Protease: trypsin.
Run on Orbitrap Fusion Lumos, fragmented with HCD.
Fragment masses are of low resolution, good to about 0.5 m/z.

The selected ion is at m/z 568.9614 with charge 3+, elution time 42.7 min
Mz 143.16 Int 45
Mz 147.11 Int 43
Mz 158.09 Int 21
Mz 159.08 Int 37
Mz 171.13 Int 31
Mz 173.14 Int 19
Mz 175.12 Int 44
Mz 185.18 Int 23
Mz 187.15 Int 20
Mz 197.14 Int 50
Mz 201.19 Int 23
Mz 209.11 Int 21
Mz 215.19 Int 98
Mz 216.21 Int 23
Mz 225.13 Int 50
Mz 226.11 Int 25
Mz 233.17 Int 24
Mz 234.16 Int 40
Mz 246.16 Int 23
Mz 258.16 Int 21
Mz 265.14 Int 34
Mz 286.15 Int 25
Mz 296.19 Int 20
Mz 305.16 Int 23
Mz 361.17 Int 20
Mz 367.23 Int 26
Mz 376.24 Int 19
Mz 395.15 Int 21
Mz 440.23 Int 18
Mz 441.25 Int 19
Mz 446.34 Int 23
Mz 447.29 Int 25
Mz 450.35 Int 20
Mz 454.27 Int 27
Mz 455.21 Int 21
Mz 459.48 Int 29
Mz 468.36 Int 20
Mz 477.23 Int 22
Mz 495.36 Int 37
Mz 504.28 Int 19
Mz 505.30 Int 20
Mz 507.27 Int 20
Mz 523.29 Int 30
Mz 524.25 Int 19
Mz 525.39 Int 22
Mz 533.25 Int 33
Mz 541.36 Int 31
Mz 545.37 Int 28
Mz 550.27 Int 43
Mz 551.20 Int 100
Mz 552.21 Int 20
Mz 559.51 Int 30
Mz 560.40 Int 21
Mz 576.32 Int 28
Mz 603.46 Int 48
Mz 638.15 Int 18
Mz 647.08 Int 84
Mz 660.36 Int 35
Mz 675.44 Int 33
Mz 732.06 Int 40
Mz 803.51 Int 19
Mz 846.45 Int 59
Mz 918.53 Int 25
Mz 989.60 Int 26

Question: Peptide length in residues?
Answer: Residues: 17.

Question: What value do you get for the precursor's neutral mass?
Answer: Applying (m/z − 1.00728) × 3 yields 1703.862 Da.

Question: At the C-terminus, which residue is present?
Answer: Lysine, written K.

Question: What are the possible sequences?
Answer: ELGLSSEADKVEAAASK, 99%

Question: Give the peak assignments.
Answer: 147.11 is y1+, 215.19 is a2+, 225.13 is b2-H2O+, 234.16 is y2+, 305.16 is y3+, 376.24 is y4+, 395.15 is b4-H2O+, 447.29 is y5+, 495.36 is y10++, 576.32 is y6+, 603.46 is y12++, 647.08 is y13++, 675.44 is y7+, 732.06 is y15++, 803.51 is y8+, 918.53 is y9+, 989.60 is y10+

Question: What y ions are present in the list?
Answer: y1, y2, y3, y4, y5, y6, y7, y8, y9, y10, y12, y13 and y15.

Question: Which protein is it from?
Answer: Uncharacterized protein (Tb11.02.4120, Q385E4), residues 244 to 260.